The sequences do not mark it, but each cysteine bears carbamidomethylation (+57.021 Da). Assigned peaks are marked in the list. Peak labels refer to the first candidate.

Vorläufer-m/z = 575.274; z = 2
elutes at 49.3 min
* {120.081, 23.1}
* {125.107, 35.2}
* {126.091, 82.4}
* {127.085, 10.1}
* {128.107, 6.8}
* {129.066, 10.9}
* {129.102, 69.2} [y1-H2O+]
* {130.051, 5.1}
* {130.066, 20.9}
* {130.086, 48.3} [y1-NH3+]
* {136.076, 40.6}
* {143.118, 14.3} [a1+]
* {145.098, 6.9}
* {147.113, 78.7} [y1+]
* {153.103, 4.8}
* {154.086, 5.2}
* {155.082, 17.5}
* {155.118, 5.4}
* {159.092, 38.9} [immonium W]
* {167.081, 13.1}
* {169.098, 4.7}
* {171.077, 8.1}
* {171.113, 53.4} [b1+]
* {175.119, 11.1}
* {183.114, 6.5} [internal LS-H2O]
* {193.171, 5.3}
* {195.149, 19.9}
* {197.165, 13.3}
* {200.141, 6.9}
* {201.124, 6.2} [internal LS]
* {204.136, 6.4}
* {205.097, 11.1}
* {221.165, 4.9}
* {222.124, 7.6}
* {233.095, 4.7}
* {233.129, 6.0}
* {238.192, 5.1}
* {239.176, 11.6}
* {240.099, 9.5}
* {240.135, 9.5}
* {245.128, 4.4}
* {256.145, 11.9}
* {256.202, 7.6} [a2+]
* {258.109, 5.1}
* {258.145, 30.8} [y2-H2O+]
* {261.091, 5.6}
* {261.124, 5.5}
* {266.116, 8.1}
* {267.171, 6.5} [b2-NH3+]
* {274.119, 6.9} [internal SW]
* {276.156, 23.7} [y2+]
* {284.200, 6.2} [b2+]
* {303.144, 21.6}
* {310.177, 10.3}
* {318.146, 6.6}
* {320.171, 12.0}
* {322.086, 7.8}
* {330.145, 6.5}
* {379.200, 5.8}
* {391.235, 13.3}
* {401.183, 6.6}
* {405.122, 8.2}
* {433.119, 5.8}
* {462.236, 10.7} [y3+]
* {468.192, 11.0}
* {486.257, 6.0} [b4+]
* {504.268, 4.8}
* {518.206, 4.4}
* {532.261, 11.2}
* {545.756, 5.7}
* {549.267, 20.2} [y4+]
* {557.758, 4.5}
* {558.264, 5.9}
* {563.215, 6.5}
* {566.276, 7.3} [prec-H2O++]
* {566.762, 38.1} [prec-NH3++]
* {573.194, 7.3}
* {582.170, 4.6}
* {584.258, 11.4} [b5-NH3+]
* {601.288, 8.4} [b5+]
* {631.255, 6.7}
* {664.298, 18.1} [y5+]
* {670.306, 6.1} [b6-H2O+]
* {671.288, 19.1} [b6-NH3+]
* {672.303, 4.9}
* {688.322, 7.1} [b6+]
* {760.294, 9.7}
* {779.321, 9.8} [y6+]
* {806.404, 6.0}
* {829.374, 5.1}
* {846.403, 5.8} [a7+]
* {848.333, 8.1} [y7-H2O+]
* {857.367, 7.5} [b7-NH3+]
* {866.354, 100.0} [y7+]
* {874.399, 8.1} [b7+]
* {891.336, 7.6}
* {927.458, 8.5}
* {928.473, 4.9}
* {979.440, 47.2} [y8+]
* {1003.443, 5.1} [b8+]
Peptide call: [+42.0106]-KLSDDSWEK
How sure: 0.90
Modifications: acetylation on the N-terminus
Bonds covered: 8 of 8
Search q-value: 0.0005
Species: Bombyx mori
Precursor neutral mass: 1148.533 Da
Stretches of unproven order: none

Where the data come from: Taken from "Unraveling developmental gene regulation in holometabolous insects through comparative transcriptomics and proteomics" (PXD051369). Material from Bombyx mori was analysed. enzyme=trypsin. Fragmentation by HCD; spectra measured on Orbitrap Exploris 480.